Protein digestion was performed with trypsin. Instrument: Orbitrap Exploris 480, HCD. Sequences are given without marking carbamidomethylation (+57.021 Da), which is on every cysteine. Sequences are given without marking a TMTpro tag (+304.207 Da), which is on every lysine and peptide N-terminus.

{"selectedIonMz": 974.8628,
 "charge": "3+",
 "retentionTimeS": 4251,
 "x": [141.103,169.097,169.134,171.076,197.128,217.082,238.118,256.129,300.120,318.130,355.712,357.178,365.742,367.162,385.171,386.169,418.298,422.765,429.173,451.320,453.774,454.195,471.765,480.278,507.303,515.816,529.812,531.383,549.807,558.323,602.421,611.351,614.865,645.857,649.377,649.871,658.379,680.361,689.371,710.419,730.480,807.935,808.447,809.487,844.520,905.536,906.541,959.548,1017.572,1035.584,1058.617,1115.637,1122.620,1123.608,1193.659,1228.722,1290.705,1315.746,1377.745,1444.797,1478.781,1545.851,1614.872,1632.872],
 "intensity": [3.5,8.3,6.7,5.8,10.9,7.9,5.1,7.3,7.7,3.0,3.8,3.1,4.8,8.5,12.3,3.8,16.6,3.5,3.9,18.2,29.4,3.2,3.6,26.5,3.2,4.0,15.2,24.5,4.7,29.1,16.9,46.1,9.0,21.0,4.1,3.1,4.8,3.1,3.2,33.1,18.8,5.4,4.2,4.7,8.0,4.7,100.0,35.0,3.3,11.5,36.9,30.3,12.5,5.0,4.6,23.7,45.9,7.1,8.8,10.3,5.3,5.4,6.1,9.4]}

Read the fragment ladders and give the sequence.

From precursor m/z 974.8628 and charge 3+, the neutral mass comes to 2921.567 Da.

Series: y; read from: C-terminus; start: water plus a proton (19.018):
y1 451.320: +432.302 = K(+304.21)
y2 611.351: +160.031 = C(+57.02)
y3 710.419: +99.068 = V
y4 809.487: +99.068 = V
y5 906.541: +97.054 = P
y6 1035.584: +129.043 = E
y7 1122.620: +87.036 = S
y8 1193.659: +71.039 = A
y9 1290.705: +97.046 = P
y10 1377.745: +87.040 = S
y11 1478.781: +101.036 = T
Last y ion to MH+: 1443.79 = a stretch that the mass alone does not identify

The b series is read from the N-terminus and starts from a proton (1.007):
b1 418.298: +417.291 = L/I with the terminal +304.21
b2 531.383: +113.085 = L/I
b3 602.421: +71.038 = A
b4 730.480: +128.059 = Q
b5 844.520: +114.040 = N
b6 959.548: +115.028 = D
b7 1058.617: +99.069 = V
b8 1115.637: +57.020 = G
b9 1228.722: +113.085 = L/I
b10 1315.746: +87.024 = S
b11 1444.797: +129.051 = E
b12 1545.851: +101.054 = T
b13 1632.872: +87.021 = S

The peptide that matches is IIAQNDVGLSETSPASEPVVCK, with a calculated mass of 2921.567 Da. Note that the steps do not separate L from I.

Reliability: very high, 99%
Labelled peaks: 141.103 -> internal PA-CO | 169.097 -> internal PA | 169.134 -> internal PV-CO | 197.128 -> internal PV | 217.082 -> internal SE | 238.118 -> internal SPA-H2O | 256.129 -> internal SPA | 300.120 -> internal SET-H2O | 318.130 -> internal SET | 355.712 -> y3++ | 357.178 -> internal TSPA | 385.171 -> internal PASE | 386.169 -> internal NDVG | 418.298 -> b1+ | 429.173 -> internal AQND | 451.320 -> y1+ | 453.774 -> y5++ | 531.383 -> b2+ | 602.421 -> b3+ | 611.351 -> y2+ | 645.857 -> y9++ | 680.361 -> y10-H2O++ | 689.371 -> y10++ | 710.419 -> y3+ | 730.480 -> b4+ | 809.487 -> y4+ | 844.520 -> b5+ | 906.541 -> y5+ | 959.548 -> b6+ | 1017.572 -> y6-H2O+ | 1035.584 -> y6+ | 1058.617 -> b7+ | 1115.637 -> b8+ | 1122.620 -> y7+ | 1123.608 -> y7+ isotope | 1193.659 -> y8+ | 1228.722 -> b9+ | 1290.705 -> y9+ | 1315.746 -> b10+ | 1377.745 -> y10+ | 1444.797 -> b11+ | 1478.781 -> y11+ | 1545.851 -> b12+ | 1614.872 -> b13-H2O+ | 1632.872 -> b13+